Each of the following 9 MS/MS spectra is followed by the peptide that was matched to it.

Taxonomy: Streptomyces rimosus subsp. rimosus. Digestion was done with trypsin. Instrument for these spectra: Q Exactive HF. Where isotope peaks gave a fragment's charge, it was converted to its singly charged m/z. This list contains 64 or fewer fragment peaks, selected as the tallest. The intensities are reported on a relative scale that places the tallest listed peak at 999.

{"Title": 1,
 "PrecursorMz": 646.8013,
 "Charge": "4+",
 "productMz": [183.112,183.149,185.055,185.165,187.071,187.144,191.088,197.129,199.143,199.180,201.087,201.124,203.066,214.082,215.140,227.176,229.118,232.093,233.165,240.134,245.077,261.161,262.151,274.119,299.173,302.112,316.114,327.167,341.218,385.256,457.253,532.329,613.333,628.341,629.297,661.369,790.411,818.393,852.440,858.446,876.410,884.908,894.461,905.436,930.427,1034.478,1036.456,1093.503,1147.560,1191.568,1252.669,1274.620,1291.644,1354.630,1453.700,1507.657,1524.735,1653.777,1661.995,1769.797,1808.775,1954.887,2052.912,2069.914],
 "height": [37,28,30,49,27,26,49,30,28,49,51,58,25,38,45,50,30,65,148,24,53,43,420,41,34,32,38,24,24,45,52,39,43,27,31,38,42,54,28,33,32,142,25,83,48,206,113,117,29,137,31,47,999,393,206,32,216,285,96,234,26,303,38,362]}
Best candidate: AVSGSIDWDEAVYGYHFGRPDSR
Confidence in the match: 0.90
Close rivals: none in contention
Formula: C115H162N32O37 | Mass error: -0.7 ppm | Bonds covered: 8 of 22 | Stretches of unproven order: A1-I6, D7-W8, G14-D21, S22-R23
Peak assignments:
mz,ion
183.11,int(SI-H2O)
185.06,int(DS-H2O)
201.09,int(EA)
201.12,int(SI)
203.07,int(DS)
214.08,int(SGS-H2O)
229.12,int(ID)
232.09,int(SGS)
240.13,b(3)-H2O
245.08,int(DE)
262.15,y(2)
274.12,int(DW-CO)
302.11,int(DW)
316.11,int(DEA)
818.39,y(14)-H2O++
884.91,y(15)++
1191.57,y(10)
1354.63,y(11)
1453.70,y(12)
1524.74,y(13)
1653.78,y(14)
2069.91,y(17)

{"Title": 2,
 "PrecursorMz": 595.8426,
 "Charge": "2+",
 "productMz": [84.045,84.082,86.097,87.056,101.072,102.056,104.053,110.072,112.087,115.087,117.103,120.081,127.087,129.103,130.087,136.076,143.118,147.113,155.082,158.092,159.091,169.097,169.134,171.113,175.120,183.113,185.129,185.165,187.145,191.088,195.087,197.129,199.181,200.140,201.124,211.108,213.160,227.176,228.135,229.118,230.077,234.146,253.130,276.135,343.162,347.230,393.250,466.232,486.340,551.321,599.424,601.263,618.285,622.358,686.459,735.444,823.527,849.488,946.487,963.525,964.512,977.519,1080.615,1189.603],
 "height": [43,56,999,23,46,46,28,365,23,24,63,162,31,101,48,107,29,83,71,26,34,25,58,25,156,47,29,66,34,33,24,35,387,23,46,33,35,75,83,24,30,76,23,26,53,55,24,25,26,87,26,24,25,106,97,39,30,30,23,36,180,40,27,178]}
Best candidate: LIDNLAGFISK
Confidence in the match: 0.99
Close rivals: none in contention
Formula: C55H91N13O16 | Mass error: -0.0 ppm | Bonds covered: 8 of 10 | Stretches of unproven order: G7-F8
Peak assignments:
mz,ion
84.08,Imm-K-NH3
86.10,Imm-L/I
87.06,Imm-N
120.08,Imm-F
129.10,y(1)-H2O
130.09,y(1)-NH3
147.11,y(1)
183.11,int(IS-H2O)
185.13,int(LA)
199.18,a(2)
200.14,int(NL-CO)
201.12,int(IS)
227.18,b(2)
228.14,int(NL)
229.12,int(ID)
230.08,int(DN)
234.15,y(2)
276.14,int(AGF)
343.16,int(IDN)
347.23,y(3)
551.32,y(5)
622.36,y(6)
735.44,y(7)
849.49,y(8)
964.51,y(9)

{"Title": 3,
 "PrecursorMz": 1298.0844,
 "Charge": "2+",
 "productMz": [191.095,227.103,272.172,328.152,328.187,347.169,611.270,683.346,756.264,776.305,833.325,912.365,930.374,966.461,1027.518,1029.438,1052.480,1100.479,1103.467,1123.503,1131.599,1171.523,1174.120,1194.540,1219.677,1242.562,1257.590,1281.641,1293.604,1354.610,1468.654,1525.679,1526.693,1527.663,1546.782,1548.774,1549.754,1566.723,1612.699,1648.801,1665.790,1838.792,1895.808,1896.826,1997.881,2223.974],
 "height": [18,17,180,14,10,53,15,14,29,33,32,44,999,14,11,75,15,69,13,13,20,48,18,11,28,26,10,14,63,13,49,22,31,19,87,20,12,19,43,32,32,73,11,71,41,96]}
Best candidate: ITGTPETGPESGPEAAAVPGPGC(cam)DGDR
Confidence in the match: 0.99
Close rivals: none in contention
Formula: C106H167N31O43S | Mass error: -0.5 ppm | Bonds covered: 13 of 26 | Stretches of unproven order: I1-T7, P9-E10, P13-E14, P21-D24, G25-R27
Peak assignments:
mz,ion
227.10,int(PE)
328.15,int(TPE)
347.17,y(3)
611.27,int(PETGPE)
776.31,y(7)
833.33,y(8)
912.37,y(9)-H2O
930.37,y(9)
1029.44,y(10)
1052.48,b(11)-H2O
1100.48,y(11)
1103.47,y(23)-NH3++
1171.52,y(12)
1242.56,y(13)
1468.65,y(15)
1525.68,y(16)
1526.69,y(16) M+1
1566.72,b(17)
1612.70,y(17)
1665.79,b(18)
1838.79,y(19)
1895.81,y(20)

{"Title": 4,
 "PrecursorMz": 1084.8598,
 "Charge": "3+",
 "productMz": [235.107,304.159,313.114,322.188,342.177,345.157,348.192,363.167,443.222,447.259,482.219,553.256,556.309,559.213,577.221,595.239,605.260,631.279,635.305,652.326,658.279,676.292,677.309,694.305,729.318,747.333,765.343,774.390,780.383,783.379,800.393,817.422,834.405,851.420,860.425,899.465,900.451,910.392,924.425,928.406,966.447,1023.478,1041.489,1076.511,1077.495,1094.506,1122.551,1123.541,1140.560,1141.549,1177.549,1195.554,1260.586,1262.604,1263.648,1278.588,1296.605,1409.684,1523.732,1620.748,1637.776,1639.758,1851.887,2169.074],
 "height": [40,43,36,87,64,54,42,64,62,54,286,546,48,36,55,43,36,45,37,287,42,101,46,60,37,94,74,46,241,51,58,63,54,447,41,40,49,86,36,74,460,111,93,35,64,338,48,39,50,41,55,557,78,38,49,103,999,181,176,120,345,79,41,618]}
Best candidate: ADGSYTVAYLVFNTINNLTTQDAQVAC(cam)FR
Confidence in the match: 0.99
Close rivals: none in contention
Formula: C143H218N38O47S | Mass error: +0.6 ppm | Bonds covered: 19 of 28 | Stretches of unproven order: A1-T6, F12-I15, F28-R29
Peak assignments:
mz,ion
235.11,int(AY)
313.11,b(4)-H2O
322.19,y(2)
342.18,int(INN)
345.16,int(FNT-H2O)
348.19,int(AYL)
363.17,int(FNT)
443.22,int(NTIN)
447.26,int(VAYL)
482.22,y(3)
553.26,y(4)
577.22,b(6)-H2O
595.24,b(6)
652.33,y(5)
676.29,b(7)-H2O
694.31,b(7)
747.33,b(8)-H2O
765.34,b(8)
780.38,y(6)
851.42,y(7)
910.39,b(9)-H2O
928.41,b(9)
966.45,y(8)
1023.48,b(10)-H2O
1041.49,b(10)
1094.51,y(9)
1122.55,b(11)-H2O
1140.56,b(11)
1177.55,y(10)-H2O
1195.55,y(10)
1278.59,y(11)-H2O
1296.61,y(11)
1409.68,y(12)
1523.73,y(13)
1620.75,y(14)-NH3
1637.78,y(14)

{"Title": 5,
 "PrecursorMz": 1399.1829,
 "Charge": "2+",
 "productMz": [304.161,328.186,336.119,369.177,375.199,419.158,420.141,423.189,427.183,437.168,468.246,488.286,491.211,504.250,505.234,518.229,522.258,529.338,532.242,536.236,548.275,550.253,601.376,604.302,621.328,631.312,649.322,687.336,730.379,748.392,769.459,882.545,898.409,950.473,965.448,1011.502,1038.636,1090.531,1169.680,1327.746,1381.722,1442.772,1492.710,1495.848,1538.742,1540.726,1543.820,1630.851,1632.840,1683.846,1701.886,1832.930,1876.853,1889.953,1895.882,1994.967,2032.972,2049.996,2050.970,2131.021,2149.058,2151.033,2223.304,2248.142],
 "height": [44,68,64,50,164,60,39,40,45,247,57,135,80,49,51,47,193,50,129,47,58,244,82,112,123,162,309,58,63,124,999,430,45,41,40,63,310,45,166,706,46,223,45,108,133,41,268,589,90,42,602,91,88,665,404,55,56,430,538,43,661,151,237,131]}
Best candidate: TGYDLVVC(cam)GMASTDGTMGVLPALLAER
Confidence in the match: 0.99
Close rivals: none in contention
Formula: C119H197N31O40S3 | Mass error: +0.6 ppm | Bonds covered: 19 of 26 | Stretches of unproven order: T1-D4, G15-T16, G18-V19, P21-A22, E26-R27
Peak assignments:
mz,ion
304.16,y(2)
328.19,int(DLV)
336.12,int(GYD)
375.20,y(3)
419.16,b(4)-H2O
420.14,int(C(cam)GMA)
437.17,b(4)
488.29,y(4)
522.26,a(5)
532.24,b(5)-H2O
550.25,b(5)
601.38,y(5)
621.33,a(6)
631.31,b(6)-H2O
649.32,b(6)
730.38,b(7)-H2O
748.39,b(7)
769.46,y(7)
882.55,y(8)
965.45,b(9)
1038.64,y(10)
1169.68,y(11)
1327.75,y(13)
1442.77,y(14)
1543.82,y(15)
1630.85,y(16)
1701.89,y(17)
1832.93,y(18)
1889.95,y(19)
2032.97,y(20)-NH3
2050.00,y(20)
2131.02,y(21)-H2O
2149.06,y(21)
2248.14,y(22)

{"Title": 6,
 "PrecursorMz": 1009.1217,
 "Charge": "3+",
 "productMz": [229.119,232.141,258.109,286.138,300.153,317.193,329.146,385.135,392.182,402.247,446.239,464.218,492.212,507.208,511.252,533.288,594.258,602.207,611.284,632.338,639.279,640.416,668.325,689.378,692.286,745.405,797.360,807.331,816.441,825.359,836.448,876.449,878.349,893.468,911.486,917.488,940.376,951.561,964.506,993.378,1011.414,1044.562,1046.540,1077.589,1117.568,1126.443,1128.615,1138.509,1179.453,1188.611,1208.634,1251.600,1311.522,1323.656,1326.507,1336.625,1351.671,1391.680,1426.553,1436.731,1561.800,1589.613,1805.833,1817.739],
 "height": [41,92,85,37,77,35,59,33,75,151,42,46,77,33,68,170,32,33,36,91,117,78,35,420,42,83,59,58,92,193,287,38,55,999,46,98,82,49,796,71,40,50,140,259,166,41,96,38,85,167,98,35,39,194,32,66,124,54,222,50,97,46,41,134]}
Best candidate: AEGAYFWDADGQDYLDMLAGFGVMGLGR
Confidence in the match: 0.99
Close rivals: none in contention
Formula: C136H193N33O42S2 | Mass error: +0.3 ppm | Bonds covered: 21 of 27 | Stretches of unproven order: A1-G3, G11-Q12, G22-V23, G25-L26, G27-R28
Peak assignments:
mz,ion
229.12,int(LD)
232.14,y(2)
258.11,b(3)
329.15,b(4)
392.18,int(DYL)
402.25,y(4)
464.22,a(5)
492.21,b(5)
507.21,int(DYLD)
533.29,y(5)
611.28,a(6)
639.28,b(6)
689.38,y(7)
797.36,a(7)
825.36,b(7)
836.45,y(8)
876.45,y(9)-NH3
893.47,y(9)
940.38,b(8)
964.51,y(10)
1011.41,b(9)
1077.59,y(11)
1126.44,b(10)
1208.63,y(12)
1311.52,b(12)
1323.66,y(13)
1426.55,b(13)
1436.73,y(14)
1589.61,b(14)
1817.74,b(16)

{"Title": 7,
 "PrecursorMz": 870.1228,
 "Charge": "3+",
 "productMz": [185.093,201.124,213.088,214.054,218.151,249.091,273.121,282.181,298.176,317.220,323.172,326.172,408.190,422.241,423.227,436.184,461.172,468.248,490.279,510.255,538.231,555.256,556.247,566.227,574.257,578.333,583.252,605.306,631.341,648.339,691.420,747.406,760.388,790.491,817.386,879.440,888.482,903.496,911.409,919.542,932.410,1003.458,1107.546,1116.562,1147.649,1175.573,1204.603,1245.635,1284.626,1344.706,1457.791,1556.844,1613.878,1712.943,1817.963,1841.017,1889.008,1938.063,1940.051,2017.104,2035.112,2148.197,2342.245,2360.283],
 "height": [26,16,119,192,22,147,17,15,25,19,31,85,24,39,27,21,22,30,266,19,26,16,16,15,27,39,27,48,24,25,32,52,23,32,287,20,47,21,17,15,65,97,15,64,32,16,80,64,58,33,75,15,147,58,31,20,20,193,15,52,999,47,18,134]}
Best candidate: TM(ox)PDLPPQVGVLVELDKENAEVAK
Confidence in the match: 0.99
Close rivals: none in contention
Formula: C114H190N28O39S | Mass error: +0.0 ppm | Bonds covered: 15 of 23 | Stretches of unproven order: T1-M2, P3-D4, G10-V11, E14-D16, N19-E21, A23-K24
Peak assignments:
mz,ion
185.09,b(2)-CH4SO
201.12,y(2)-NH3
213.09,int(PD)
218.15,y(2)
249.09,b(2)
317.22,y(3)
323.17,int(PPQ)
326.17,int(PDL)
422.24,int(PPQV)
423.23,int(PDLP)
461.17,b(4)
510.26,b(5)-CH4SO
556.25,b(5)-H2O
574.26,b(5)
578.33,int(PPQVGV)
631.34,y(6)
648.34,int(PDLPPQ)
760.39,y(7)
888.48,y(8)
1245.64,y(11)
1344.71,y(12)
1457.79,y(13)
1613.88,y(15)
1712.94,y(16)
1841.02,y(17)
1938.06,y(18)
2017.10,y(19)-H2O
2035.11,y(19)
2148.20,y(20)
2360.28,y(22)

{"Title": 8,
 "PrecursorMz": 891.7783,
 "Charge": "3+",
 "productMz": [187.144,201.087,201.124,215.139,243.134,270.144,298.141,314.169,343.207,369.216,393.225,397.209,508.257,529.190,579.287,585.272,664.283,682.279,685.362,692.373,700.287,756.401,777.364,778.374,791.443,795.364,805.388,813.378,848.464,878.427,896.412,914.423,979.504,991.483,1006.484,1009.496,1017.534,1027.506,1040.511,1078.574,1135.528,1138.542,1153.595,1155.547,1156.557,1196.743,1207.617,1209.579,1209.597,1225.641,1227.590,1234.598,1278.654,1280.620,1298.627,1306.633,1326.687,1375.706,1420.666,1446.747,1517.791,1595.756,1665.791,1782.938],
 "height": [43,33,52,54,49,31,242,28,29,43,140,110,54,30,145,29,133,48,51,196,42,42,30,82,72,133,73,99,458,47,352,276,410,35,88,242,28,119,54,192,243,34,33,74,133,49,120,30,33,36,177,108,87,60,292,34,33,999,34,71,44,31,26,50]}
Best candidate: AEHTSSSITIEAAPAEVMGVIADFAR
Confidence in the match: 0.99
Close rivals: none in contention
Formula: C115H185N31O40S | Mass error: +0.6 ppm | Bonds covered: 18 of 25 | Stretches of unproven order: A1-E2, H3-S7, F24-R26
Peak assignments:
mz,ion
187.14,int(IT-CO)
201.09,b(2)
201.12,int(SI)
215.14,int(IT)
243.13,int(IE)
298.14,int(PAE)
314.17,int(IEA)
393.23,y(3)
397.21,int(PAEV)
508.26,y(4)
579.29,y(5)
585.27,int(PAEVMG)
682.28,b(7)-H2O
692.37,y(6)
700.29,b(7)
791.44,y(7)
795.36,b(8)-H2O
813.38,b(8)
848.46,y(8)
896.41,b(9)-H2O
914.42,b(9)
979.50,y(9)
991.48,b(20)++
1009.50,b(10)-H2O
1027.51,b(10)
1078.57,y(10)
1138.54,b(11)-H2O
1156.56,b(11)
1207.62,y(11)
1209.58,b(12)-H2O
1227.59,b(12)
1278.65,y(12)
1280.62,b(13)-H2O
1298.63,b(13)
1375.71,y(13)
1446.75,y(14)
1517.79,y(15)
1595.76,b(16)

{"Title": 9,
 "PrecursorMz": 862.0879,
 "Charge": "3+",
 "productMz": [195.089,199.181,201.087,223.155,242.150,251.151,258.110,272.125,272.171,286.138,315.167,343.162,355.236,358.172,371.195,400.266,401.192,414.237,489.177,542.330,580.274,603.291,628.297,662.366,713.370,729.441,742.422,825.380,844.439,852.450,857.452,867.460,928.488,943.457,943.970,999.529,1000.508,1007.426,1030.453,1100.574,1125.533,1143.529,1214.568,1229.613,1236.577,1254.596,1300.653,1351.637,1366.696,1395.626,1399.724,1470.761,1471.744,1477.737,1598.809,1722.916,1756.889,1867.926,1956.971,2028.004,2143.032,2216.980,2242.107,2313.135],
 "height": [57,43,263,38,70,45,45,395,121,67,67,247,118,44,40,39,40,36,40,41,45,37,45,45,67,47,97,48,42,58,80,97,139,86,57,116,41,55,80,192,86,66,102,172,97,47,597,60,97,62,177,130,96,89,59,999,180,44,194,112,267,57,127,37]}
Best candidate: AEAAVDAAEGTQAVAETAADEAAAKPR
Confidence in the match: 0.99
Close rivals: none in contention
Formula: C106H174N32O43 | Mass error: +0.2 ppm | Bonds covered: 19 of 26 | Stretches of unproven order: A1-E2, A8-E9, G10-T11, E21-A24, P26-R27
Peak assignments:
mz,ion
201.09,b(2)
242.15,int(AAV)
258.11,int(DAA)
272.13,b(3)
272.17,y(2)
286.14,int(AVD)
315.17,a(4)
343.16,b(4)
358.17,int(GTQA)
371.20,int(EAAV)
400.27,y(3)
628.30,b(7)
742.42,y(7)
857.45,y(8)
928.49,y(9)
999.53,y(10)
1100.57,y(11)
1229.61,y(12)
1300.65,y(13)
1399.72,y(14)
1470.76,y(15)
1598.81,y(16)
1756.89,y(18)
1867.93,y(19)-H2O
1956.97,y(20)
2028.00,y(21)
2143.03,y(22)
2242.11,y(23)
2313.14,y(24)